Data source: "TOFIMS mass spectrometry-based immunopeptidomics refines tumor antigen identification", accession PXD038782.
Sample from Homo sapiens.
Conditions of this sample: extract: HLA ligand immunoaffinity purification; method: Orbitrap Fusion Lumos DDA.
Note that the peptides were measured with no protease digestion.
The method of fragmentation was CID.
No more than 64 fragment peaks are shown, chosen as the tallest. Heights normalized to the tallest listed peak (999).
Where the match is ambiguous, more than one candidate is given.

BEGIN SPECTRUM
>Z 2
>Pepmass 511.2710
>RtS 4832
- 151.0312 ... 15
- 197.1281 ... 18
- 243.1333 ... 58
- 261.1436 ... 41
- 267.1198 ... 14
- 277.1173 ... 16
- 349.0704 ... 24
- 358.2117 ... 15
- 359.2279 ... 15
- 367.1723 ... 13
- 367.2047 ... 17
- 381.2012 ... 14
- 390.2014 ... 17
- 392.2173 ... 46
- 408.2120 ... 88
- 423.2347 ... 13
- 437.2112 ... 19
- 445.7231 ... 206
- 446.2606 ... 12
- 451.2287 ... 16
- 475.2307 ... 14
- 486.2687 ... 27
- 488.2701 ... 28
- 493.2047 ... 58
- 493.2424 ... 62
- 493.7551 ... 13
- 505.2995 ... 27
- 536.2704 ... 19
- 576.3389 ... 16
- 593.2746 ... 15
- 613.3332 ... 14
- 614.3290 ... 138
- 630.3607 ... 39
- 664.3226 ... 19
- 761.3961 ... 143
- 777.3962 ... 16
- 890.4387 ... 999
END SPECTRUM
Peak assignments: 243.1333 is y_2-H2O | 261.1436 is y_2 | 277.1173 is internal FE | 358.2117 is b_3 | 390.2014 is y_3-H2O | 408.2120 is y_3 | 486.2687 is b_4 | 536.2704 is y_4 | 614.3290 is b_5 | 664.3226 is y_5 | 761.3961 is b_6 | 890.4387 is b_7
Best hit: LPFQQFEI
Confidence: 0.99
Molecular formula: C50H72N10O13
Mass error: -0.6 ppm
Share of listed intensity explained: 68%
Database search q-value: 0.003
Protein: Ectonucleoside triphosphate diphosphohydrolase 1 (ENTPD1, P49961)
Measured neutral mass: 1020.527 Da
Order not fixed by the main ion series: L1-F3